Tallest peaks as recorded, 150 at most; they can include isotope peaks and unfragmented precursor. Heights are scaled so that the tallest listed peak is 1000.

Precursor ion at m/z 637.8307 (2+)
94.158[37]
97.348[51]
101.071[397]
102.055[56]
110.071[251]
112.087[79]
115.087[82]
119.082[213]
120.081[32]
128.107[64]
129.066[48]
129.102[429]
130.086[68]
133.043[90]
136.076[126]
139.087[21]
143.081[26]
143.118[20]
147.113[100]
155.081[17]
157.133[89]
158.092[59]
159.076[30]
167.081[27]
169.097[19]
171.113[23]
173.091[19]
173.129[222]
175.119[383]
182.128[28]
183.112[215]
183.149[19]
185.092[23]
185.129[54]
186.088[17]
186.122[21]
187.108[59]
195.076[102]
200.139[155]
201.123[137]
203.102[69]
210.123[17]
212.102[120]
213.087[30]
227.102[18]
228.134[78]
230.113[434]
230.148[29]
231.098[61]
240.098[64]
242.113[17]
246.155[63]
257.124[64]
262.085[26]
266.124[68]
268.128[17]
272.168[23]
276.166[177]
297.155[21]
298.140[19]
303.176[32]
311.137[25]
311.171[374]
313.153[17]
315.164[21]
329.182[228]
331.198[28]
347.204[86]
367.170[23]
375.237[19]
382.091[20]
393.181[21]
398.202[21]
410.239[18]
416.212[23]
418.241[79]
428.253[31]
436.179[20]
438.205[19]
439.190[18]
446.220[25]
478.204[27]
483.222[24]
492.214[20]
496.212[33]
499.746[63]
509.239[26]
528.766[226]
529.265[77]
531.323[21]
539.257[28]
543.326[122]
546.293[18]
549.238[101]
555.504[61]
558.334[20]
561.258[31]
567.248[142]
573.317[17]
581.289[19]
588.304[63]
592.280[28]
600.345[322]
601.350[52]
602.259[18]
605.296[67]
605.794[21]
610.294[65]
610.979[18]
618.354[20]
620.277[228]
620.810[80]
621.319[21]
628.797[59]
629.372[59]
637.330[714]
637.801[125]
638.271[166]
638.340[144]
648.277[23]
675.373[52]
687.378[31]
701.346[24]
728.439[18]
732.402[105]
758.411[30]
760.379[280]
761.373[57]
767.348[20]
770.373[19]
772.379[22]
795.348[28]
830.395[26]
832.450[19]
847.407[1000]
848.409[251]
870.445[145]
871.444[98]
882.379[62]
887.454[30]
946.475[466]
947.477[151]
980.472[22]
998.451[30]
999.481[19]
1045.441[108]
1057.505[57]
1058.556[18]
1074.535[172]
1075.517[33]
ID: VTQVSC(+57.02)GPAVTR (very high)
Mods: carbamidomethylation on C6
Chemical formula: C52H91N17O18S
Mass error: +1.5 ppm
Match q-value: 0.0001
Observed mass: 1273.647 Da
Order not fixed by the main ion series: V1-T2, P8-A9
Fragment annotation: 175.119 = y1 +R | 276.166 = y2 +T | 375.237 = y3 +V | 543.326 = y5 +PA | 600.345 = y6 +G | 760.379 = y7 +C(+57.02) | 847.407 = y8 +S | 946.475 = y9 +V | 1074.535 = y10 +Q | 201.123 = b2 +VT | 329.182 = b3 +Q | 428.253 = b4 +V | 999.481 = b10 | 158.092 = y1-NH3 | 1057.505 = y10-NH3 | 528.766 = y10-H2O 2+ | 183.112 = b2-H2O | 311.171 = b3-H2O | 410.239 = b4-H2O | 173.129 = a2 | 143.118 = internal AV-CO | 155.081 = internal GP | 169.097 = internal PA | 171.113 = internal AV | 187.108 = internal VS | 200.139 = internal QV-CO | 212.102 = internal TQ-H2O | 228.134 = internal QV | 230.113 = internal TQ | 297.155 = internal QVS-H2O | 315.164 = internal QVS | 416.212 = internal TQVS | 101.071 = imm. Q | 112.087 = imm. R-NH3 | 133.043 = imm. C(cam) | 529.265 = y10-H2O 2+ 13C | 601.350 = y6 13C | 848.409 = y8 13C | 947.477 = y9 13C

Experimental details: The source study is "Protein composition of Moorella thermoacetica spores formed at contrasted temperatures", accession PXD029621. Material from Moorella thermoacetica ATCC 39073 was analysed. Spores lysed by bead beating, proteins given a short SDS-PAGE migration and in-gel trypsin digestion; nanoLC C18 75-min gradient on a Q Exactive Plus, data-dependent HCD, label-free spectral counting. Conditions of this sample: strain: ATCC 39073; material: spores; treatment: sporulation at 55 °C; medium: meat liver agar; extract: total spore protein extract. The digestion used trypsin. Recorded with HCD fragmentation (instrument: Exactive Plus).